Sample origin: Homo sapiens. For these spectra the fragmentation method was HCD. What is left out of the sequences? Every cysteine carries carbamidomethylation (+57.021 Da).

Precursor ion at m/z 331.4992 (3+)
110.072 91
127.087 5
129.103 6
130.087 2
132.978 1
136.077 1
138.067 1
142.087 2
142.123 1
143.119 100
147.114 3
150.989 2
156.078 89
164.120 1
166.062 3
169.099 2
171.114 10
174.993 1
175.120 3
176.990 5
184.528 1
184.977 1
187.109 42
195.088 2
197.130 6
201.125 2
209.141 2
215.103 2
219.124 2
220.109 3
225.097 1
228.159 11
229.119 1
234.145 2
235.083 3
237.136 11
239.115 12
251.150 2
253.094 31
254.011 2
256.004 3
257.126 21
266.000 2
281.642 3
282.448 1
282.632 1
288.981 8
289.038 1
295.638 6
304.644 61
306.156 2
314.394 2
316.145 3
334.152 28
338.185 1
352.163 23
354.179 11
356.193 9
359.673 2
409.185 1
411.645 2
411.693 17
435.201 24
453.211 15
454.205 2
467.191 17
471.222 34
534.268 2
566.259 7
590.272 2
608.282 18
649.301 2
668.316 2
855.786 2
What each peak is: y1 +H at 156.078, y2 +T at 257.126, y3 +V at 356.193, y4 +D at 471.222, y5 +H at 608.282, y5(2+) at 304.644, y6(2+) +V at 354.179, y7(2+) +D at 411.693, b2 +GL at 171.114, y1-18 at 138.067, y2-18 at 239.115, y3-18 at 338.185, y4-18 at 453.211, y5-18 at 590.272, y5-18(2+) at 295.638, a2 at 143.119, DV-28 internal at 187.109, VT internal at 201.125, VH-28 internal at 209.141, DV internal at 215.103, HD-28 internal at 225.097, LD internal at 229.119, VH internal at 237.136, HD internal at 253.094, DVH internal at 352.163, DVHD internal at 467.191, H immonium at 110.072
Candidate peptides:
  GLDVHDVTH, very high
Modified residues: none; Observed mass: 991.476 Da